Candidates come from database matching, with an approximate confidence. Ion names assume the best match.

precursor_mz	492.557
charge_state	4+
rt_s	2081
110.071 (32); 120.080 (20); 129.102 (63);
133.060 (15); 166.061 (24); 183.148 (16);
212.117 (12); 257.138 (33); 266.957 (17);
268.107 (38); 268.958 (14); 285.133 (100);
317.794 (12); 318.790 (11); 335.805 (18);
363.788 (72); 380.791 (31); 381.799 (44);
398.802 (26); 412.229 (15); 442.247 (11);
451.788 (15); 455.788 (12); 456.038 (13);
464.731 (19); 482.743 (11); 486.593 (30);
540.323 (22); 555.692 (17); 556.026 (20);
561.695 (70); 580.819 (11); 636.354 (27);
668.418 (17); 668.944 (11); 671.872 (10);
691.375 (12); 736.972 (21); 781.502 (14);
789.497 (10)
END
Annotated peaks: y4 (412.229) | y5 (540.323) | y6 (668.418) | y7 (781.502) | y13²⁺ (736.972) | y15³⁺ (561.695) | y16⁴⁺ (455.788) | b2 (285.133) | y1-H2O (129.102) | a2 (257.138) | immonium H (110.071) | immonium F (120.080) | y16⁴⁺+i (456.038)
Peptide call: FHPLHSKIIIIKKGHAK (90%)
Modifications: none
Molecular formula: C94H155N27O19
Calculated monoisotopic mass: 1966.1993 Da
Matched intensity: 44%
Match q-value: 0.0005

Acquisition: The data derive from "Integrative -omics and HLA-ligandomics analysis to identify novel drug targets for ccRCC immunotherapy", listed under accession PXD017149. The sample was sourced from Homo sapiens. Conditions of this sample: material: tumor tissue; clinical group: clear cell renal cell carcinoma; extract: HLA class II peptides (Tü39 and L243 immunoprecipitation). Digestion protocol: none (no protease). Precursors were fragmented using HCD; instrument: LTQ Orbitrap.